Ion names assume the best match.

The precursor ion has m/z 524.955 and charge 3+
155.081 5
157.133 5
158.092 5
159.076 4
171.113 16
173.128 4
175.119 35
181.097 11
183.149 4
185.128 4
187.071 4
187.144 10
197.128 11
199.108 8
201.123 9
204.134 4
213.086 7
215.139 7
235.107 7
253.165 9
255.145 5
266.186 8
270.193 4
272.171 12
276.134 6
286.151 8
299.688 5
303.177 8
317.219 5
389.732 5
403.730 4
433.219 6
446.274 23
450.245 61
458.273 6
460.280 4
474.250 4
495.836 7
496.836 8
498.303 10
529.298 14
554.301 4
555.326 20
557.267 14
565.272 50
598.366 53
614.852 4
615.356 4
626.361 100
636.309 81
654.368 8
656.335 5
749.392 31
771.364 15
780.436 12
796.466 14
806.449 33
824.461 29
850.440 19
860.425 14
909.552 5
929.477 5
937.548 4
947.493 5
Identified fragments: {"y1 +R": 175.119, "y2 +Q": 303.177, "y3 +F": 450.245, "y4 +D": 565.272, "y5 +A": 636.309, "y6 +L": 749.392, "y7 +T": 850.440, "y8 +P": 947.493, "y8++": 474.250, "b2 +LR": 270.193, "b4 +VE": 498.303, "b5 +G": 555.326, "b6 +A": 626.361, "b8 +PT": 824.461, "b9 +L": 937.548, "y1-NH3": 158.092, "y2-NH3": 286.151, "y3-NH3": 433.219, "y8-H2O": 929.477, "b2-NH3": 253.165, "b8-H2O": 806.449, "b8-H2O++": 403.730, "a6": 598.366, "a8": 796.466, "a9": 909.552, "internal LA-CO": 157.133, "internal EG-CO": 159.076, "internal PT-CO": 171.113, "internal PT-H2O": 181.097, "internal LA": 185.128, "internal EG": 187.071, "internal TL-CO": 187.144, "internal TL-H2O": 197.128, "internal PT": 199.108, "internal TL": 215.139, "internal FQ": 276.134}
Leading candidate: LRVEGAPTLADFQR, firm, 99%
Formula: C69H113N21O21
Backbone bonds with an ion: 11 of 13
Protein match: Cytochrome c domain-containing protein (SPOA0039, Q5LLJ8)

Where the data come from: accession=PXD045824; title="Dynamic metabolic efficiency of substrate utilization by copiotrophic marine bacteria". Organisms in this study: Alteromonas macleodii and Ruegeria pomeroyi DSS-3. Conditions of this sample: strain: DSS-3; material: cells; medium: acetate. enzyme=trypsin. The mass spectrometer used for acquisition was Orbitrap Fusion.